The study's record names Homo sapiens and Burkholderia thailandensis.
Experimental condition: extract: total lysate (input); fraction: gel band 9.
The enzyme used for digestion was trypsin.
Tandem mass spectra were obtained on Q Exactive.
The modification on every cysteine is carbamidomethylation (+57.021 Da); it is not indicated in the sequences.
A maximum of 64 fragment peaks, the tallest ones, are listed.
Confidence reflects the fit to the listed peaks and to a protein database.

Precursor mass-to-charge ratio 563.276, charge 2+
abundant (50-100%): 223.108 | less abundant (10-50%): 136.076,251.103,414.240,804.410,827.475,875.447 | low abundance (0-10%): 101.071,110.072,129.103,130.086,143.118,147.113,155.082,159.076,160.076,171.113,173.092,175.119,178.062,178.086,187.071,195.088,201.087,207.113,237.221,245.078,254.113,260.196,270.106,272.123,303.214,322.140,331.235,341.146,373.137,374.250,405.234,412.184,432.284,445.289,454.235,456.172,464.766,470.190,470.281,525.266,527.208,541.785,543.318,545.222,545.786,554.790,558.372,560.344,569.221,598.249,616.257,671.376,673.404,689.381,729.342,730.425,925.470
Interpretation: SYADEQTAIK
Estimated confidence: 99%
Mods: none; Monoisotopic mass: 1124.5350 Da; Matched intensity: 58%; Cleavages seen: 8 of 9; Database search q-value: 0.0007; Protein match: Bacterial extracellular solute-binding family protein (C7S16_1740, A0AAW9CXJ2)
Annotation:
147.113: y1+
260.196: y2+
331.235: y3+
432.284: y4+
560.344: y5+
689.381: y6+
804.410: y7+
875.447: y8+
251.103: b2+
322.140: b3+
129.103: y1-H2O+
130.086: y1-NH3+
543.318: y5-NH3+
671.376: y6-H2O+
223.108: a2+
155.082: int(TA-H2O)
159.076: int(AD-CO)
173.092: int(TA)
187.071: int(AD)
245.078: int(DE)
373.137: int(DEQ)
101.071: immonium Q
136.076: immonium Y